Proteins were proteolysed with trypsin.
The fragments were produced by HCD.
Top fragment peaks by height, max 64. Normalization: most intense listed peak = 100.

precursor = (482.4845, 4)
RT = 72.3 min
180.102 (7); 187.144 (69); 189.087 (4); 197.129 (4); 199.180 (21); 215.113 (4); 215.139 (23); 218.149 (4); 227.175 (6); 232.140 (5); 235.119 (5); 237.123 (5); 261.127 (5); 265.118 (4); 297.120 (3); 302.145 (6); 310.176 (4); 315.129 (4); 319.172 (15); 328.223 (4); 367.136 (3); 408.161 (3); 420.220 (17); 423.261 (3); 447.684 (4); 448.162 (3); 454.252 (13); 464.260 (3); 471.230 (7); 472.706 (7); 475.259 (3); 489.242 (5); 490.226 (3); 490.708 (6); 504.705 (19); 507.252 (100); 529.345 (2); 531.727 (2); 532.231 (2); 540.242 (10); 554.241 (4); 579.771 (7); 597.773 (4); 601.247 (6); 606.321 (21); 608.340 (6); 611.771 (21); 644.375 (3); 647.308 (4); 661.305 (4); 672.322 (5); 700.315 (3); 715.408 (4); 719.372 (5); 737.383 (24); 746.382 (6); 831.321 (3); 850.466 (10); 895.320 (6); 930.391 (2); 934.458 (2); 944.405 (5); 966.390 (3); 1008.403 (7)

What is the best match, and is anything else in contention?
TLLM(+15.99)M(+15.99)PHHDNVVSTSGR - 99%

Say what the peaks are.
y5 (507.252), a2 (187.144), b2 (215.139), int(LL-CO) (199.180), b10++ (611.771), y6 (606.321), y4 (420.220), y3 (319.172), int(LL) (227.175), y3-NH3 (302.145), int(PHHDN) (601.247), y5-H2O (489.242), int(LM(+15.99)) (261.127), int(PH) (235.119), y2 (232.140), b3 (328.223), y2-NH3 (215.113), b2-H2O (197.129), b11++ (661.305), int(ST) (189.087), int(PHHDNV) (700.315), y5-NH3 (490.226), b4 (475.259), int(HDN) (367.136), int(LM(+15.99)M(+15.99)) (408.161), y9 (934.458)